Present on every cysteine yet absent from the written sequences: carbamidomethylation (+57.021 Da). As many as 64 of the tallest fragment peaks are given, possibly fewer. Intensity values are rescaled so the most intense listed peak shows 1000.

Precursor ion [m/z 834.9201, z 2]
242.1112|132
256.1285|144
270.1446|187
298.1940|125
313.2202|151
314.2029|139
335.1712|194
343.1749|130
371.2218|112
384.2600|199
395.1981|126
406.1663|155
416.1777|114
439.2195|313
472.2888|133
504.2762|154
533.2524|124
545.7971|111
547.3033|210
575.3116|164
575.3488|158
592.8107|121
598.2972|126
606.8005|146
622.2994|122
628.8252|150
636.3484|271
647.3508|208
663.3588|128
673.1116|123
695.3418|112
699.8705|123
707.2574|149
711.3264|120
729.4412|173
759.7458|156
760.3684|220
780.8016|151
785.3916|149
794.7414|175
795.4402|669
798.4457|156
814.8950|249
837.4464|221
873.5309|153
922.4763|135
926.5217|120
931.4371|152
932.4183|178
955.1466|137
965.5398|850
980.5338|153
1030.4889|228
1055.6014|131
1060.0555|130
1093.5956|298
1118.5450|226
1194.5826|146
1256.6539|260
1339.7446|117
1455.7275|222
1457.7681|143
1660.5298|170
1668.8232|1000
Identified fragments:
439.22: y3 +YEK
980.53: y8
931.44: b7
1030.49: b8 +V
622.30: y5-NH3
545.80: y9-H2O 2+
606.80: b10-H2O 2+
1668.82: prec
Match: MKDWQEIVSLYEK (confidence 90%)
Formula: C76H117N17O23S | Calculated mass: 1667.8229 Da | Cleavages seen: 4 of 12 | Source protein: CDK5 regulatory subunit-associated protein 3 (Cdk5rap3, Q99LM2) | Position in protein: 94-106 | Taxon: Mus musculus | Stretches of unproven order: M1-Q5, E6-I7, S9-L10, Y11-K13

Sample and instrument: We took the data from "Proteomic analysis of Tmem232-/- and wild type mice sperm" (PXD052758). This one is from Mus musculus. Experimental condition: material: sperm from caudal epididymis; time: 8 weeks old; multiplexed genotypes: Tmem232 knockout and wild type. Protease for the digest: trypsin. The spectra were recorded on timsTOF Pro. Charge deconvolution was applied to those fragments whose charge was readable.